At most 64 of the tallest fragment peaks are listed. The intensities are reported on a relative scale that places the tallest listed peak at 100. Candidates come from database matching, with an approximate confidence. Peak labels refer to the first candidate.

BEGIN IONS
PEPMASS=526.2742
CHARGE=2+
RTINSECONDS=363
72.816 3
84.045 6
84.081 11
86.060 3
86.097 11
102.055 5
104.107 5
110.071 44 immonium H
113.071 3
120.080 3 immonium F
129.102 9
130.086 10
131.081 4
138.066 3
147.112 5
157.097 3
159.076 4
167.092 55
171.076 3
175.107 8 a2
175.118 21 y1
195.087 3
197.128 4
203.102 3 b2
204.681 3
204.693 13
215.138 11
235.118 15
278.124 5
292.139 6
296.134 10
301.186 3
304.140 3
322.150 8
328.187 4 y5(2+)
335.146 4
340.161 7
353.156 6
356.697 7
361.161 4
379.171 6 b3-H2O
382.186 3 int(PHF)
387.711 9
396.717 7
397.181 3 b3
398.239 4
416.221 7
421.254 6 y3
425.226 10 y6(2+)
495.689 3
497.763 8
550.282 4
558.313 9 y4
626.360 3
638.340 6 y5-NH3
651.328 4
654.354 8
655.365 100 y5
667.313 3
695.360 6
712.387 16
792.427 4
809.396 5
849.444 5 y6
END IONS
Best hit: TTH[Carbamidomethyl]PHFVR [likely]
Measured neutral mass: 1050.534 Da

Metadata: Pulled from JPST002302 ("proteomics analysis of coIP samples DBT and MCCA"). The analysed material came from Mus musculus. Sample conditions: genotype: wild type; treatment: anti-MCCA antibody pull-down. Protease for the digest: trypsin. The measurements used Q Exactive as the mass spectrometer and HCD for fragmentation.